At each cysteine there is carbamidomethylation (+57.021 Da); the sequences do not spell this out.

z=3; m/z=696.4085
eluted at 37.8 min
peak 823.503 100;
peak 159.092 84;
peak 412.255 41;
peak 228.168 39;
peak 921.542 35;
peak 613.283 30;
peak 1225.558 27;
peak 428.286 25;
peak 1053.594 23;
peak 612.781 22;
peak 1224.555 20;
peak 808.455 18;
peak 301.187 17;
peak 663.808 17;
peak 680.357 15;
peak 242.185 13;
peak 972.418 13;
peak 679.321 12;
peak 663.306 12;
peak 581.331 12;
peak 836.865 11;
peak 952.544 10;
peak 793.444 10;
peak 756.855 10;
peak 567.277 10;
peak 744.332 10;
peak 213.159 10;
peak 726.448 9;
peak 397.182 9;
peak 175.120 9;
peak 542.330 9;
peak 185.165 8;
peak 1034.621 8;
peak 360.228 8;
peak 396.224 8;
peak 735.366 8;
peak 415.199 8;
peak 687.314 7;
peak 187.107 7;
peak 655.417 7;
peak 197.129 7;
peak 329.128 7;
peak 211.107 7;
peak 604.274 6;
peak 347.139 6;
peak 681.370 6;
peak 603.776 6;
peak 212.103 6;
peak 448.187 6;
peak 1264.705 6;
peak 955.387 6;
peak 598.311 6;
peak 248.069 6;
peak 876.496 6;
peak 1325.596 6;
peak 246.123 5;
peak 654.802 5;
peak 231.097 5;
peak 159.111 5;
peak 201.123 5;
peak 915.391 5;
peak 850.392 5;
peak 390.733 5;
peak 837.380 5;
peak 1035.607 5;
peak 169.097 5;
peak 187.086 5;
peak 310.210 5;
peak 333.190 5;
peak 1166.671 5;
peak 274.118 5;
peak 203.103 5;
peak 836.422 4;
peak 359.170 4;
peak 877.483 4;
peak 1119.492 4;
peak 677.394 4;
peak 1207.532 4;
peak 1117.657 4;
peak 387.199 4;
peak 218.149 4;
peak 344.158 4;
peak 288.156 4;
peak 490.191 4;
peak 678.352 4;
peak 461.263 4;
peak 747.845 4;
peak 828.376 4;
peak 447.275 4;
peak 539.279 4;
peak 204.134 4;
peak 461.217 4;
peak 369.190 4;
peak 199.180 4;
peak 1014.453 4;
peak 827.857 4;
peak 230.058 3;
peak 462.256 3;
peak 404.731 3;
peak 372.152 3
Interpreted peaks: y2 at 218.149; y4 at 428.286; y5 at 542.330; y6 at 655.417; y7 at 726.448; y8 at 823.503; y8++ at 412.255; y9 at 952.544; y10 at 1053.594; y11 at 1166.671; b2 at 242.185; b8 at 808.455; b8++ at 404.731; b9 at 921.542; b10 at 1034.621; b12 at 1264.705; y2-NH3 at 201.123; b11-H2O at 1117.657; PVL internal at 310.210; PALN internal at 396.224; PSEGPV internal at 567.277
Suggested sequence: LKPSEGPVLITEPALNPLAK - 0.99
PTMs: none | Monoisotopic mass: 2086.2038 Da | Bond coverage: 11 of 19 | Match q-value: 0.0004 | Source protein: Actin related protein T3 (ACTRT3, A0A3Q2HJJ5) | Order taken from the database: L1-K2, P3-V8, P17-L18, A19-K20

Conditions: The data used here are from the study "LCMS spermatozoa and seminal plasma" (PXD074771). The sample material stems from Equus caballus. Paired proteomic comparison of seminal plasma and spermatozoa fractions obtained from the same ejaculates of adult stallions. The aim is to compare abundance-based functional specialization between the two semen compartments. Conditions of this sample: material: spermatozoa (semen pellet). Protease used: trypsin. MS2 spectra: HCD, acquired on Q Exactive HF.